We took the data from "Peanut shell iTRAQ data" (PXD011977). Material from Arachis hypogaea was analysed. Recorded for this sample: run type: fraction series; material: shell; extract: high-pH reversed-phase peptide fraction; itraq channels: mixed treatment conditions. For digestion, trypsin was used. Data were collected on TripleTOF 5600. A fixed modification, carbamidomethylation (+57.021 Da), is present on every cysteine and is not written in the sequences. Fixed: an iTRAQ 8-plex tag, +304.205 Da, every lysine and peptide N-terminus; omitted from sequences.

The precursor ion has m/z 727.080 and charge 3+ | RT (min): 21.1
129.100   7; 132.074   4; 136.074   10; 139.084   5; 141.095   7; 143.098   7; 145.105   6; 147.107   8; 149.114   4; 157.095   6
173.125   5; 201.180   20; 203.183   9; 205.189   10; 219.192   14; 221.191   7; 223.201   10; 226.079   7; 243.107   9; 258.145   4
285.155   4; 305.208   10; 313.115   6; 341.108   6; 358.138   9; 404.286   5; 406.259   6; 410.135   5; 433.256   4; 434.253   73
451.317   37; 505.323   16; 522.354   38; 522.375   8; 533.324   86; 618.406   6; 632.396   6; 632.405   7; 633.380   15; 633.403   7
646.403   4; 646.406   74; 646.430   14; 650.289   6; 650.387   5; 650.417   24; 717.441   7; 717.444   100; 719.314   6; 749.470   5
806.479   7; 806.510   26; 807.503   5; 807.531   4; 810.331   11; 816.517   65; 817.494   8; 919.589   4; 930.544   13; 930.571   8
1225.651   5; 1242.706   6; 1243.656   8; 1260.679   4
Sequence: EVIAVNQDSLGVQAK
Est. probability: 99%
Molecular formula: C81[13C]14H163N25[15N]2O30 | Theoretical neutral mass: 2178.2470 Da | Matched intensity: 68% | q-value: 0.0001 | Measured neutral mass: 2178.218 Da
Peak labels:
int. NQ 243.107
int. SLG 258.145
int. AVN 285.155
int. NQD 358.138
a1 406.259
b1 434.253
y1 451.317
a2 505.323
y2 522.354
b2 533.324
a3 618.406
y3-H2O 632.405
y3-NH3 633.380
b3 646.406
y3 650.417
b4 717.444
y4 749.470
y5 806.510
b5 816.517
y6 919.589
b6 930.544
b9-NH3 1243.656
b9 1260.679